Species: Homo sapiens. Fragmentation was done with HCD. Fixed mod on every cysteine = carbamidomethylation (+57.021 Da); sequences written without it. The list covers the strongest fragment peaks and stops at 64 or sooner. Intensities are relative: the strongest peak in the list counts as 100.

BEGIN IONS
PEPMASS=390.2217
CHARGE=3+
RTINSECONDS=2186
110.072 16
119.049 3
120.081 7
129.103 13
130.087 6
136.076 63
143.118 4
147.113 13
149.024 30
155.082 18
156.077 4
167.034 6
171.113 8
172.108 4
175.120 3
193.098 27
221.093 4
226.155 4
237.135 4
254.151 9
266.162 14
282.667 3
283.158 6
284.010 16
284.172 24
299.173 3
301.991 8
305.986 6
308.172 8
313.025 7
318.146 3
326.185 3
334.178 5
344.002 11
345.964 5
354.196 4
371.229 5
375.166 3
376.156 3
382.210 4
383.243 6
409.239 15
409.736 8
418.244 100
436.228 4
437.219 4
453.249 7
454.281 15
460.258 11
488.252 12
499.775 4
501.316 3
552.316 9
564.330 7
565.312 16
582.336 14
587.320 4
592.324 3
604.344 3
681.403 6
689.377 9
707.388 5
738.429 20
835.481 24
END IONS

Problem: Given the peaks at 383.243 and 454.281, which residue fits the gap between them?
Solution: The gap amounts to 71.038; the matching residue is alanine (A) at residue mass 71.037.

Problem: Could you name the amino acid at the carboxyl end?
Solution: The residue is lysine (K).

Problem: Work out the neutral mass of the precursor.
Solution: Using (m/z − 1.00728) × 3, the mass is 1167.643 Da.

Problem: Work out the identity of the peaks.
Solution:
418.24,y8 2+
136.08,immonium Y
193.10,int(GY-CO)
284.17,y2
835.48,y8
738.43,y7
155.08,int(PG)
565.31,y5-NH3
110.07,immonium H
454.28,y4
266.16,y2-H2O
582.34,y5
129.10,y1-H2O
147.11,y1
488.25,b5
460.26,a5
254.15,int(PGV)
552.32,int(PGVQAV)
171.11,b2
308.17,int(AVH)
453.25,int(PGVQA)
130.09,y1-NH3
383.24,y3
283.16,y5-NH3 2+
681.40,y6
334.18,b3
382.21,int(PGVQ)
436.23,int(QAVH)
499.78,y9 2+
143.12,a2
587.32,b6
237.14,int(VH)
221.09,int(GY)
375.17,int(GYPG)
318.15,int(GYP)
299.17,int(VQA)

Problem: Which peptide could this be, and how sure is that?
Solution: LGYPGVQAVHK (confident)